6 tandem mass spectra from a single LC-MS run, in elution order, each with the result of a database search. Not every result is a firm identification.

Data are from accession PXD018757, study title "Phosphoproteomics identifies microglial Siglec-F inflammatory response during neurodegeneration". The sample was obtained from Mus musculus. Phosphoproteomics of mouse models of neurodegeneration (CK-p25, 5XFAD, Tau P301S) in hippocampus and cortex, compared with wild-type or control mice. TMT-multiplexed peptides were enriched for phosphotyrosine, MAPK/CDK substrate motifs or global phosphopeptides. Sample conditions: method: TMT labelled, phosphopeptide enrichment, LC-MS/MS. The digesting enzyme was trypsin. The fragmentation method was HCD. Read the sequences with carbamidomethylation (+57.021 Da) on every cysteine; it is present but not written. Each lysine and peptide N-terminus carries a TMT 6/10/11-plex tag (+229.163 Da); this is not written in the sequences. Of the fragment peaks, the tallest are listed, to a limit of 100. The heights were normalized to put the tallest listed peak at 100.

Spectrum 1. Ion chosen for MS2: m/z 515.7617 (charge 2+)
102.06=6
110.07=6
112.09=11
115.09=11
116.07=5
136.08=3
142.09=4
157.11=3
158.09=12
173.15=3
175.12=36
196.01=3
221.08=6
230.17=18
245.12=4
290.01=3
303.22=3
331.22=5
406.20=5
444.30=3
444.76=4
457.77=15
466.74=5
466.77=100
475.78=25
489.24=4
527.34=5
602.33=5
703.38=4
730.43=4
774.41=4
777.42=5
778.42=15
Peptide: TLT(ph)SGSR
Chance of being right: 0.95
Modifications: phosphorylation on T3
Precursor mass error: +2.9 ppm
Order not shown by the fragments: S4-S6
Ions assigned: 112.09 [immonium R-NH3] | 157.11 [y1-H2O+] | 158.09 [y1-NH3+] | 175.12 [y1+] | 230.17 [cleaved tag] | 245.12 [y2-NH3+] | 303.22 [a1+] | 331.22 [b1+] | 406.20 [y4+] | 444.30 [b2+] | 466.77 [precursor-H3PO4++] | 489.24 [y5-H3PO4+] | 527.34 [b3-H3PO4+] | 602.33 [y6-H3PO4+]

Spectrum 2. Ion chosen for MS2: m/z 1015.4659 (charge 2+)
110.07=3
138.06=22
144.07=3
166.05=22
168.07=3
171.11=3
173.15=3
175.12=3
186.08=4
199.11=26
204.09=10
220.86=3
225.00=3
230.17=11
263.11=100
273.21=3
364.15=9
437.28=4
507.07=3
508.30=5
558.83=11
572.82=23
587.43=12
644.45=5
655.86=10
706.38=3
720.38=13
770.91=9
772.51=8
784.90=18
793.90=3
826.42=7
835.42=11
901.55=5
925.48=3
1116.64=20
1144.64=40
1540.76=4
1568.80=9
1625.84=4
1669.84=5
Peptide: KGQEGGEPS(ph)EETPM(ox)
Chance of being right: 0.99
Modifications: phosphorylation on S9 and oxidation on M14
Precursor mass error: +2.7 ppm
Order not shown by the fragments: G5-E7, P8-E11
Ions assigned: 166.05 [y1+] | 199.11 [y2-CH4SO+] | 230.17 [cleaved tag] | 263.11 [y2+] | 364.15 [y3+] | 572.82 [b7++] | 587.43 [b1+] | 644.45 [b2+] | 655.86 [b9-H3PO4++] | 720.38 [b10-H3PO4++] | 772.51 [b3+] | 784.90 [b11-H3PO4++] | 835.42 [b12-H3PO4++] | 901.55 [b4+] | 1116.64 [a7+] | 1144.64 [b7+] | 1568.80 [b11-H3PO4+] | 1669.84 [b12-H3PO4+]

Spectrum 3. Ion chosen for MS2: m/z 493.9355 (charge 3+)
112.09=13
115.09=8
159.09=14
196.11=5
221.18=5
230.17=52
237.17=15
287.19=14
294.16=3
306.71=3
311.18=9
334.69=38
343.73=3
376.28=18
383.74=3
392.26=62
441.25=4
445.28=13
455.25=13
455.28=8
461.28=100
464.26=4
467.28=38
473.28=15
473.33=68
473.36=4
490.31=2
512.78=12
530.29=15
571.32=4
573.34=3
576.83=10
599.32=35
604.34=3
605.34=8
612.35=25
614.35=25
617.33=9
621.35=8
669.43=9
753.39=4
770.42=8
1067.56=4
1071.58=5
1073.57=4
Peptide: GWGS(ph)PGRPK
Chance of being right: 0.99
Modifications: phosphorylation on S4
Precursor mass error: +3.1 ppm
Order not shown by the fragments: G6-R7
Ions assigned: 112.09 [immonium R-NH3] | 159.09 [immonium W] | 230.17 [cleaved tag] | 237.17 [y2++] | 287.19 [b1+] | 306.71 [y3-NH3++] | 311.18 [int. PGR] | 343.73 [y4++] | 376.28 [y1+] | 383.74 [y5-NH3++] | 392.26 [y5++] | 445.28 [a2+] | 455.25 [b7-H3PO4++] | 455.28 [y7-H3PO4++] | 461.28 [precursor-H3PO4+++] | 473.28 [b2+] | 473.33 [y2+] | 530.29 [b3+] | 599.32 [b4-H3PO4+] | 669.43 [y4-NH3+] | 753.39 [b6-H3PO4+]

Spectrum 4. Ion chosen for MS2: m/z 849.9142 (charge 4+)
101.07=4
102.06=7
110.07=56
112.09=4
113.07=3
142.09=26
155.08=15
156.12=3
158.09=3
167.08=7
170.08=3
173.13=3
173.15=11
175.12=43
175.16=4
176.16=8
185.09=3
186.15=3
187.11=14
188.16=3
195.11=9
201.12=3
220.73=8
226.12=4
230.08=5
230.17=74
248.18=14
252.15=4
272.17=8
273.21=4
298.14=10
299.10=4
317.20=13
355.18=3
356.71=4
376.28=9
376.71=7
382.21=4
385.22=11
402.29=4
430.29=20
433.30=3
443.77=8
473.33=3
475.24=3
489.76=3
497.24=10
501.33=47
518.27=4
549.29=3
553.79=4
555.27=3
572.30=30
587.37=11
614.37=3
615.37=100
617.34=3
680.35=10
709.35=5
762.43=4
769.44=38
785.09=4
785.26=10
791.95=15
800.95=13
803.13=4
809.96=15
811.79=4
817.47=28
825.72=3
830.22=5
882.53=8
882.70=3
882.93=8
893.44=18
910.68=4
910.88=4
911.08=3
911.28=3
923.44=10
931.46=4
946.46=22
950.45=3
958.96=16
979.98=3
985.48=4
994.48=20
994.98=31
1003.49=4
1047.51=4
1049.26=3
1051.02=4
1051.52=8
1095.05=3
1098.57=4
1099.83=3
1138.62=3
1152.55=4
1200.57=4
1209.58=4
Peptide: SIANPGLNDSLAAGSLRPSNGDS(ph)PSHPYHR
Chance of being right: 0.75
Other possibilities: SIANPGLNDSLAAGSLRPS(ph)NGDSPSHPYHR - 0.10; SIANPGLNDSLAAGS(ph)LRPSNGDSPSHPYHR - 0.10
The site of the modification is ambiguous.
Ions assigned, taking the likeliest candidate: 110.07 [immonium H] | 112.09 [immonium R-NH3] | 155.08 [int. PG] | 158.09 [y1-NH3+] | 167.08 [int. PS-H2O] | 173.13 [int. SL-CO] | 175.12 [y1+] | 185.09 [int. PS] | 201.12 [int. SL] | 230.08 [int. ND] | 230.17 [cleaved tag] | 317.20 [b1+] | 355.18 [y5++] | 382.21 [int. NPGL] | 402.29 [a2+] | 430.29 [b2+] | 473.33 [a3+] | 475.24 [y3+] | 497.24 [int. PGLND] | 501.33 [b3+] | 555.27 [y4-NH3+] | 572.30 [y4+] | 587.37 [a4+] | 615.37 [b4+] | 709.35 [y5+] | 769.44 [b6+] | 882.53 [b7+] | 893.44 [y7+] | 923.44 [y17-H3PO4++] | 958.96 [y18-H3PO4++] | 994.48 [y19-H3PO4++] | 994.98 [y19-H3PO4++ 13C] | 1051.02 [y20-H3PO4++] | 1051.52 [y20-H3PO4++ 13C]

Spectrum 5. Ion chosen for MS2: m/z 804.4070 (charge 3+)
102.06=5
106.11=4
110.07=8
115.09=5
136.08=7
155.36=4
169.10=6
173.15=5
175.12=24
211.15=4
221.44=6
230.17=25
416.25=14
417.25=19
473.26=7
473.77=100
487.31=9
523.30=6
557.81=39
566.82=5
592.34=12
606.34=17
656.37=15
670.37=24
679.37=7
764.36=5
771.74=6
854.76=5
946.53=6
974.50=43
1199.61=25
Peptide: EKDDVS(ph)PQPLMTDLER
Chance of being right: 0.99
Modifications: phosphorylation on S6
Precursor mass error: +5.6 ppm
Order not shown by the fragments: E1-D3, P7-Q8, P9-L10, M11-D13, L14-E15
Ions assigned: 102.06 [immonium E] | 175.12 [y1+] | 211.15 [int. PL] | 230.17 [cleaved tag] | 416.25 [b3++] | 417.25 [y3+] | 473.77 [b4++] | 523.30 [b5++] | 557.81 [b6-H3PO4++] | 606.34 [b7-H3PO4++] | 670.37 [b8-H3PO4++] | 764.36 [y6+] | 771.74 [precursor-H3PO4+++] | 946.53 [b4+] | 974.50 [y8+] | 1199.61 [y10+]

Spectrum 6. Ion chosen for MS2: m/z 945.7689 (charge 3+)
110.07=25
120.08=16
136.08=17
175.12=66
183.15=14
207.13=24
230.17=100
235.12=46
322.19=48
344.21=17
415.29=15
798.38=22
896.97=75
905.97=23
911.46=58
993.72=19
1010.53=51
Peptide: NVT(ph)ESSSFSGGDNPHVLYSPEFR
Chance of being right: 0.30
Other possibilities: NVTES(ph)SSFSGGDNPHVLYSPEFR - 0.25; NVTESS(ph)SFSGGDNPHVLYSPEFR - 0.15; NVTESSS(ph)FSGGDNPHVLYSPEFR - 0.10; anything else - 0.20
The site of the modification is ambiguous.
Ions assigned, taking the likeliest candidate: 110.07 [immonium H] | 120.08 [immonium F] | 136.08 [immonium Y] | 175.12 [y1+] | 207.13 [int. PH-CO] | 230.17 [cleaved tag] | 235.12 [int. PH] | 322.19 [y2+] | 344.21 [b1+] | 415.29 [a2+] | 798.38 [y6+] | 911.46 [y7+] | 1010.53 [y8+]